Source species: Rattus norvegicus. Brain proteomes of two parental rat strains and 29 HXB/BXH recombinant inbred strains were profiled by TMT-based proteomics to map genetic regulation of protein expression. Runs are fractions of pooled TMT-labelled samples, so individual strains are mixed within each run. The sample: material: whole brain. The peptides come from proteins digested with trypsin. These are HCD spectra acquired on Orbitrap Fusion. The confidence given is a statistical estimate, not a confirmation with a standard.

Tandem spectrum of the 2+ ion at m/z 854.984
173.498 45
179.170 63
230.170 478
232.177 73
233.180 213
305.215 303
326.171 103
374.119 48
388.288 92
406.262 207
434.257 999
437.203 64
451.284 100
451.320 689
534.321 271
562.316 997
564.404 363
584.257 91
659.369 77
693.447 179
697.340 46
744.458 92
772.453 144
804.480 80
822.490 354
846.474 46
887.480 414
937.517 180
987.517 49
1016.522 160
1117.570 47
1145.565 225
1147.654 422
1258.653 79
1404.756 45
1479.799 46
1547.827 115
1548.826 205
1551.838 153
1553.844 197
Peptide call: [+304.2071]-EQPLDEELK[+304.2071]
Probability correct: 99%
PTMs: a TMTpro tag on the N-terminus and a TMTpro tag on K9
Share of listed intensity explained: 77%
Cleavages seen: 8 of 8
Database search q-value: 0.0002
Precursor neutral mass: 1707.953 Da
Order not shown by the fragments: none
Fragment ions:
173.498 45 ?
179.170 63 ?
230.170 478 ?
232.177 73 ?
233.180 213 ?
305.215 303 tag ion
326.171 103 internal PLD
374.119 48 internal DEE
388.288 92 ?
406.262 207 a1
434.257 999 b1
437.203 64 ?
451.284 100 ?
451.320 689 y1
534.321 271 a2
562.316 997 b2
564.404 363 y2
584.257 91 internal PLDEE
659.369 77 b3
693.447 179 y3
697.340 46 internal PLDEEL
744.458 92 a4
772.453 144 b4
804.480 80 y4-H2O
822.490 354 y4
846.474 46 parent-NH3²⁺
887.480 414 b5
937.517 180 y5
987.517 49 ?
1016.522 160 b6
1117.570 47 a7
1145.565 225 b7
1147.654 422 y7
1258.653 79 b8
1404.756 45 ?
1479.799 46 ?
1547.827 115 ?
1548.826 205 ?
1551.838 153 ?
1553.844 197 ?